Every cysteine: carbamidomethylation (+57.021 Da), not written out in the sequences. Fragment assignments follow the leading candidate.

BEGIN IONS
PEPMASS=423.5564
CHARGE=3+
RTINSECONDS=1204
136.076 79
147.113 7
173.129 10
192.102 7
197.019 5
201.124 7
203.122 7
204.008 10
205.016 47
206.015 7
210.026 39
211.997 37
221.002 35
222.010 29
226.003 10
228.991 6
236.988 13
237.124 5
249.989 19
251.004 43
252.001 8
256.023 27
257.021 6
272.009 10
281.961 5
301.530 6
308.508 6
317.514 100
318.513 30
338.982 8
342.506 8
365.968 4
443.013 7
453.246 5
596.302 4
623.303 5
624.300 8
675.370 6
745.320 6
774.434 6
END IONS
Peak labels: {"136.076": "immonium Y", "147.113": "y1", "237.124": "a2", "453.246": "y8++", "675.370": "y6", "774.434": "y7"}
First choice: YTVMVKEDGVK
Conf.: probable
Modified residues: none; Mass error: -0.7 ppm; Cleavages seen: 4 of 10; Order taken from the database: Y1-V3, K6-V10

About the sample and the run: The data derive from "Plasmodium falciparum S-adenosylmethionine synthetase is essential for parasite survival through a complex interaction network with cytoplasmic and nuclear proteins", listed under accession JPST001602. Conditions of this sample: organism: Plasmodium falciparum; strain: NF54; extract: streptavidin pull-down of biotinylated proteins; method: nanoLC-MS/MS Orbitrap Exploris 480 DDA positive mode. Enzyme: trypsin. The fragmentation method was HCD.